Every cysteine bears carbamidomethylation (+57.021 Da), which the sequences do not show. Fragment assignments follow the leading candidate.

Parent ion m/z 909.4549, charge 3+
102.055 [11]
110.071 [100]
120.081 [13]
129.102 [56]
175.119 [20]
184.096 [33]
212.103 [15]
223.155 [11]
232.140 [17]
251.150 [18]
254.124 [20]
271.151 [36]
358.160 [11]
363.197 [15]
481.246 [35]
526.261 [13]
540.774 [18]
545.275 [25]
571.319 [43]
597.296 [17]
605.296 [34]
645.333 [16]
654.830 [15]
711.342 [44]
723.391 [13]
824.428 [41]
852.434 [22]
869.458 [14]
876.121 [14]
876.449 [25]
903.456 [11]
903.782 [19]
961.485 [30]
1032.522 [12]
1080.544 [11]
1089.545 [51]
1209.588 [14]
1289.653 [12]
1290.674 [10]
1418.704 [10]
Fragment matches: y1 +R (175.119), y3 +ST (363.197), y4 +Y (526.261), y5 +A (597.296), y6 +N (711.342), y7 +L (824.428), y8 +H (961.485), y8(2+) (481.246), y9 +A (1032.522), y10 +G (1089.545), y10(2+) (545.275), y12 +SI (1289.653), y12(2+) (645.333), y13 +E (1418.704), b2 +NR (271.151), b7 (723.391), b8 +E (852.434), b9 +K(succ) (1080.544), b9(2+) (540.774), b10 +E (1209.588), b10(2+) (605.296), b11(2+) +V (654.830), b2-NH3 (254.124), precursor-H2O(3+) (903.456), precursor-NH3(3+) (903.782), int(HL-CO) (223.155), int(HL) (251.150), int(EK(succ)) (358.160), immonium E (102.055), immonium H (110.071)
First choice: NRPGNALEK(succ)EVESIGAHLNAYSTR, secure
Modifications: succinylation on K9
Calculated mass: 2725.3420 Da
Mass error: +0.3 ppm
Matched intensity: 75%
Cleavages seen: 16 of 23
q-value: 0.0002
Measured neutral mass: 2725.343 Da
Order not shown by the fragments: N1-R2, P3-L7, S13-I14, S22-T23

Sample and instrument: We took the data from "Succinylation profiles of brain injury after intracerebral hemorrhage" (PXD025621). The biological source of the sample is Mus musculus. Experimental condition: strain: C57BL/6; material: brain tissue; treatment: sham (saline injection); time: 3 days after surgery; extract: succinyllysine-enriched peptides. The proteins had been digested by trypsin. MS instrument: Q Exactive HF | fragmentation: HCD.